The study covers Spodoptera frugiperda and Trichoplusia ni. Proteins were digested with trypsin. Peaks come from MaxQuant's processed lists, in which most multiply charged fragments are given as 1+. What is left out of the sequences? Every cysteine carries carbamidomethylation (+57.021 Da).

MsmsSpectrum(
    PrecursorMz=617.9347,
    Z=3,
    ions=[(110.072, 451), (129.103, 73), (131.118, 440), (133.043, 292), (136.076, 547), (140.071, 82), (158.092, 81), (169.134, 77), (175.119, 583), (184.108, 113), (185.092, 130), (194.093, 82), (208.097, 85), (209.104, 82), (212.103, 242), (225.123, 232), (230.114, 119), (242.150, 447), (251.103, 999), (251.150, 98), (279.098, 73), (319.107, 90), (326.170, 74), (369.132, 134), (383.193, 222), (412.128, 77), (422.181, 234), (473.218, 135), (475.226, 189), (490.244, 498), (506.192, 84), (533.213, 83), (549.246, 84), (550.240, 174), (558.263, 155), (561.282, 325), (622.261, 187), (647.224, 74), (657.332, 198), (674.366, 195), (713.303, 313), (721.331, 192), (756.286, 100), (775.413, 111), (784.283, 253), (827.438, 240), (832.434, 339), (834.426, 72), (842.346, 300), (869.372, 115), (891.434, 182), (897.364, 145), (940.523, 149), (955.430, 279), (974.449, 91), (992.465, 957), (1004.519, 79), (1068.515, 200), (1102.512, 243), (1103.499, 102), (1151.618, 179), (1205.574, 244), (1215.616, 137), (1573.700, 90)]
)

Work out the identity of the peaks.
m/z 251.103: a2
m/z 175.119: y1
m/z 136.076: Imm-Y
m/z 110.072: Imm-H
m/z 713.303: y5
m/z 842.346: y6
m/z 133.043: Imm-C(cam)
m/z 955.430: y7
m/z 784.283: b6
m/z 1205.574: y9
m/z 422.181: y3
m/z 1068.515: y8
m/z 550.240: y4
m/z 897.364: b7
m/z 369.132: int. CAH
m/z 869.372: a7
m/z 756.286: a6
m/z 1573.700: y12
m/z 506.192: int. CAHH
m/z 533.213: y4-NH3
m/z 158.092: y1-NH3
m/z 647.224: b5
m/z 279.098: b2

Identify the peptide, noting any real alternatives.
DYCAHHLLEYQSCR
Conf.: 99%

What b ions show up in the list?
b2, b5, b6 and b7.

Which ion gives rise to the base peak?
That's a2 at m/z 251.103, in other words the first 2 residues (DY), charge 1+, minus CO.

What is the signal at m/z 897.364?
mz=897.364; ion=b7; description=the first 7 residues (DYCAHHL), charge 1+

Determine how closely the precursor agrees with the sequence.
The m/z calculates to 617.9349, so the error is -0.3 ppm.